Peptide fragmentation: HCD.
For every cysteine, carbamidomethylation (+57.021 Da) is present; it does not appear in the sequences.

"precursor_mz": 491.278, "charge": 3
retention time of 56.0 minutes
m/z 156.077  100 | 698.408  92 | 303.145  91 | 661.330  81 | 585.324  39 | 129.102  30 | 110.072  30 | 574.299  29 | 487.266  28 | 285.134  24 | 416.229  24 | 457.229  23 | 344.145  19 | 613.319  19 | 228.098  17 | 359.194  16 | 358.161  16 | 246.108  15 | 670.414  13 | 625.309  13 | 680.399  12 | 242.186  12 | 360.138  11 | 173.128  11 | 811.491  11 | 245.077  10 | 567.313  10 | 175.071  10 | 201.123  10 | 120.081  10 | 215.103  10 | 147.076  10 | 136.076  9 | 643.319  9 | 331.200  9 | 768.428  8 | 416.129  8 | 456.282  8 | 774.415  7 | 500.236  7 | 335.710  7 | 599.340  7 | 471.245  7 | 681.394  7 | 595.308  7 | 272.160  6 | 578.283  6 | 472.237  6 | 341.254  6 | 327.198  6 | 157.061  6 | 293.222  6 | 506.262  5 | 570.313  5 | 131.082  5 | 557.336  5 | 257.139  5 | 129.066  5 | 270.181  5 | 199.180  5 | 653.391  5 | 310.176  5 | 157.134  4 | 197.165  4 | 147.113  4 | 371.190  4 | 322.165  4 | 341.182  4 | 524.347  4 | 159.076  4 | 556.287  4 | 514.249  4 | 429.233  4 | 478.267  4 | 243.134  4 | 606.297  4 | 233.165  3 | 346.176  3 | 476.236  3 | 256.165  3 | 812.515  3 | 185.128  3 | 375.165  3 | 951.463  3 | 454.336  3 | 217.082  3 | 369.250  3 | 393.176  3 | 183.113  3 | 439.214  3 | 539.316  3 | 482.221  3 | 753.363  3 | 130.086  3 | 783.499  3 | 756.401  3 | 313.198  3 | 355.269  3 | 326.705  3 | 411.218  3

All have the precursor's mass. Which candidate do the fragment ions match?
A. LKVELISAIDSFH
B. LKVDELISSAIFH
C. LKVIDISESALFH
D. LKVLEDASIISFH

Option B: LKVDELISSAIFH.

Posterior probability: 99%
Fragment ions: 110.072 (imm. H), 120.081 (imm. F), 131.082 (int(SA-CO)), 147.076 (int(SS-CO)), 156.077 (y1), 157.061 (int(SS-H2O)), 157.134 (int(AI-CO)), 159.076 (int(SA)), 173.128 (int(IS-CO)), 175.071 (int(SS)), 183.113 (int(IS-H2O)), 185.128 (int(AI)), 201.123 (int(IS)), 215.103 (int(VD)), 217.082 (int(DE-CO)), 228.098 (int(SSA-H2O)), 242.186 (b2), 243.134 (int(EL)), 245.077 (int(DE)), 246.108 (int(SSA)), 272.160 (int(SAI)), 285.134 (y2-H2O), 303.145 (y2), 322.165 (y6-H2O(2+)), 341.254 (b3), 344.145 (int(VDE)), 358.161 (int(DEL)), 359.194 (int(ISSA)), 416.229 (y3), 456.282 (b4), 457.229 (int(VDEL)), 471.245 (int(DELI)), 472.237 (int(KVDE)), 487.266 (y4), 556.287 (y5-H2O), 567.313 (b5-H2O), 574.299 (y5), 585.324 (b5), 643.319 (y6-H2O), 661.330 (y6), 670.414 (a6), 680.399 (b6-H2O), 698.408 (b6), 756.401 (y7-H2O), 774.415 (y7), 783.499 (a7), 811.491 (b7)